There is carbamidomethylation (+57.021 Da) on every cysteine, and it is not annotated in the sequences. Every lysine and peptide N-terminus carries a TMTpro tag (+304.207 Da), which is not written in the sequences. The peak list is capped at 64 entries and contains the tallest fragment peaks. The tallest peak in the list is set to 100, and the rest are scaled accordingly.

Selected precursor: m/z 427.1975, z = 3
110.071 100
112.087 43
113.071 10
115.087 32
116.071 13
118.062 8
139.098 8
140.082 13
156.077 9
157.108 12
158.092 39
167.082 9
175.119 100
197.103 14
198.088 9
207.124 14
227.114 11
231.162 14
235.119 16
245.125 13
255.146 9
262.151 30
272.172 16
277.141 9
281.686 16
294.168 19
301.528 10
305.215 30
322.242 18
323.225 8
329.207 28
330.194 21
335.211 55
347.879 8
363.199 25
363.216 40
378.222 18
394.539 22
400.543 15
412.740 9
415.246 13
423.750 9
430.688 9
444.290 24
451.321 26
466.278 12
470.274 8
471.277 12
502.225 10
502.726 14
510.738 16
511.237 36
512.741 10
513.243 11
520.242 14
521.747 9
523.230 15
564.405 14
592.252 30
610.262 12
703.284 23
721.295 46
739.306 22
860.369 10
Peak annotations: 112.087 R-NH3 immonium, 157.108 y1-H2O, 158.092 y1-NH3, 175.119 y1, 231.162 b1 2+, 245.125 y2-NH3, 262.151 y2, 305.215 tag ion, 330.194 b3-H3PO4 2+, 363.199 y3, 394.539 p-H3PO4 3+, 523.230 y4, 592.252 y5-H3PO4, 721.295 y6-H3PO4
First choice: RES[Phospho]CTSR - 99%
PTMs: phosphorylation on S3
Elemental formula: C40[13C]7H84N15[15N]2O20PS
Explained intensity: 34%
Bond coverage: 5 of 6
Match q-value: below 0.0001
Organism: Homo sapiens
Measured neutral mass: 1278.571 Da
Residues whose order the peaks leave open: E2-S3

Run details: Sample source (organism): Homo sapiens. Organoids were sonicated and digested with trypsin on S-Traps, then labelled in five TMTpro 16-plexes with a pooled reference channel. Peptides were split for high-pH reverse-phase fractionation (8 fractions) and Fe-NTA phosphopeptide enrichment (5 fractions), then analysed on an Orbitrap Fusion Lumos. Sample details: material: cortical organoids. Cleavage enzyme: trypsin. Acquisition: HCD on Orbitrap Fusion Lumos.